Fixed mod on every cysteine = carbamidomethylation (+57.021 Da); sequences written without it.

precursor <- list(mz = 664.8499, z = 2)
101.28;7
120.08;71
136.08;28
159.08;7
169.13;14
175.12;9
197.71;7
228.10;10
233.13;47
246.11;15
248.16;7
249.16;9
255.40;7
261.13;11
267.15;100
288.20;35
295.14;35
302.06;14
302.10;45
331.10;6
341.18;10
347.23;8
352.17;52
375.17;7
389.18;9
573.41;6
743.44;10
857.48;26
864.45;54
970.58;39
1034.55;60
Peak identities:
120.08,immonium F
248.16,y2+
267.15,a2+
295.14,b2+
347.23,y3+
352.17,b3+
864.45,y8+
1034.55,y10+
Suggested sequence: FFGIGESMLVTK (90%)
PTMs: none
Chemical formula: C62H97N13O17S
Intensity explained: 51%
Backbone bonds with an ion: 5 of 11
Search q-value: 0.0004
Taxon: Liquorilactobacillus hordei
Precursor neutral mass: 1327.685 Da
Residues whose order the peaks leave open: G5-L9, T11-K12

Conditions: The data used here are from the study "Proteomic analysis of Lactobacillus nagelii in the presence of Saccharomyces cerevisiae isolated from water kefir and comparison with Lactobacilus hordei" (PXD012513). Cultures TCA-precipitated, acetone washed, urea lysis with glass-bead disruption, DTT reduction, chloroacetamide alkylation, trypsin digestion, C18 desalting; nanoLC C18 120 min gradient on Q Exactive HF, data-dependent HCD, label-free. Sample conditions: organism: Liquorilactobacillus hordei; strain: TMW 1.1822; material: whole culture cells; treatment: none (single culture); time: 10 hour; medium: water kefir medium. Digestion: trypsin. Mass spectrometer: Q Exactive HF. Fragmentation method: HCD.